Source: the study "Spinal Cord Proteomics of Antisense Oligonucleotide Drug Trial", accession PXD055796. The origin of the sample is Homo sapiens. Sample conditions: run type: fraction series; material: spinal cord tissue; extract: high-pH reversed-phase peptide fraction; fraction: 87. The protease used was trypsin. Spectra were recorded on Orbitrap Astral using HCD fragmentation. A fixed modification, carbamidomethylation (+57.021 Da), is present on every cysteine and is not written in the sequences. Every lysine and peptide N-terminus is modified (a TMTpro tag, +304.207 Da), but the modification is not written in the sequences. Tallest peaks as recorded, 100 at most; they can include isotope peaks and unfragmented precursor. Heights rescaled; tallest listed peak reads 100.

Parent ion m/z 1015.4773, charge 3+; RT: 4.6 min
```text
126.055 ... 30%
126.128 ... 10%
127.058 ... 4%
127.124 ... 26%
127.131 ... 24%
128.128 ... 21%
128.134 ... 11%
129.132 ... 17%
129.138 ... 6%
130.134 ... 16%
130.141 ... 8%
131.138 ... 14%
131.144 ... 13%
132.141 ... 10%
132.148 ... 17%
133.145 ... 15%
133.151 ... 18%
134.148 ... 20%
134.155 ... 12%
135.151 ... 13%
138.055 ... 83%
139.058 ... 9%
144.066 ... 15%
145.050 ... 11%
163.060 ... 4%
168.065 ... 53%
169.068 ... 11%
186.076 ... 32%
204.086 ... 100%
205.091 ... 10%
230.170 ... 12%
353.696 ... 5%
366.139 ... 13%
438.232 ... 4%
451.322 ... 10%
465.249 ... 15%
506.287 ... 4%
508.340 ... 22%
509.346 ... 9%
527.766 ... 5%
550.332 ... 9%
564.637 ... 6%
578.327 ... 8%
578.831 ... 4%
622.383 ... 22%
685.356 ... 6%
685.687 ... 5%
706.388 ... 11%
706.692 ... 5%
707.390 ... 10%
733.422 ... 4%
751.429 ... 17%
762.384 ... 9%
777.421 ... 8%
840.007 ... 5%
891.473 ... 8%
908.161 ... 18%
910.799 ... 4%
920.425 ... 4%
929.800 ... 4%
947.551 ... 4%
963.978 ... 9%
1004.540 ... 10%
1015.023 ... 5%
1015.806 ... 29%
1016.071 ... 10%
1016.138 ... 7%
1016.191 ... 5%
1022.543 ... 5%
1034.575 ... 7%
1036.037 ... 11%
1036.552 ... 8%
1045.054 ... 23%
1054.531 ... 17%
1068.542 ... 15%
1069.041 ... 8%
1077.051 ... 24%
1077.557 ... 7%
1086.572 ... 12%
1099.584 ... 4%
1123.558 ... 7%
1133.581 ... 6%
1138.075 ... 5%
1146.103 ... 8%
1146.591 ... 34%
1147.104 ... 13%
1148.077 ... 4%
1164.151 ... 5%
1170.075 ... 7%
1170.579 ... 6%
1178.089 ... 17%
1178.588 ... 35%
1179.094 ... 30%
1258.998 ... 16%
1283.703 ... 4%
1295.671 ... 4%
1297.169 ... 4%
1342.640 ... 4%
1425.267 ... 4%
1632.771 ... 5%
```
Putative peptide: not identified
Neutral mass: 3043.410 Da